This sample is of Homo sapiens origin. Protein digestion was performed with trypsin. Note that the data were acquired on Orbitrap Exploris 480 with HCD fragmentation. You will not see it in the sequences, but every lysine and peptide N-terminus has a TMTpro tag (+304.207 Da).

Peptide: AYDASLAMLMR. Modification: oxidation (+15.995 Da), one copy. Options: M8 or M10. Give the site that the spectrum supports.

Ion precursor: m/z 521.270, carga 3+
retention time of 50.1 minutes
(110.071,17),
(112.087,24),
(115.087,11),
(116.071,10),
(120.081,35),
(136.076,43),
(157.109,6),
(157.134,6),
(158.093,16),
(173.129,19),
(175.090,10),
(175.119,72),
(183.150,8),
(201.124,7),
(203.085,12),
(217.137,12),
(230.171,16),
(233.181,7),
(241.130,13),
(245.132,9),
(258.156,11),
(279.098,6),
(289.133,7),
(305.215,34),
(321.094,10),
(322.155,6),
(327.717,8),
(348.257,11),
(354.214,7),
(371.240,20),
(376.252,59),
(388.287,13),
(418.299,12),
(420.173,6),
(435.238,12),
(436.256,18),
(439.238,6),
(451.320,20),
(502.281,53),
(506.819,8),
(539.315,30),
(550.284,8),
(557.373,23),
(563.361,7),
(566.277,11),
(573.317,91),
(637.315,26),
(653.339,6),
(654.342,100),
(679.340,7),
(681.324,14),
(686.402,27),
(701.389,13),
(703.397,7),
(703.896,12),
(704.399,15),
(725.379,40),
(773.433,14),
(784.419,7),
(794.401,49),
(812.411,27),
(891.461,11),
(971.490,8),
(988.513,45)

ion(s): y2 at 322.155 and y3 at 435.238 | fits: M10 | does not fit: M8. AYDASLAMLM[+15.9949]R, modified at M10.

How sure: 0.85
Other contenders: AYDASLAM[+15.9949]LMR	0.15
Matched peaks, assuming the first: 654.34 [b3], 573.32 [y5-CH4SO], 175.12 [y1], 376.25 [b1], 502.28 [y4-CH4SO], 794.40 [b5-H2O], 136.08 [Y immonium], 725.38 [b4], 305.22 [cleaved tag], 539.32 [b2], 812.41 [b5], 686.40 [y6-CH4SO], 637.32 [y5], 112.09 [R-NH3 immonium], 371.24 [y3-CH4SO], 158.09 [y1-NH3], 773.43 [y7-CH4SO], 435.24 [y3], 566.28 [y4], 258.16 [y2-CH4SO], 348.26 [a1], 784.42 [a5], 157.11 [y1-H2O], 322.16 [y2]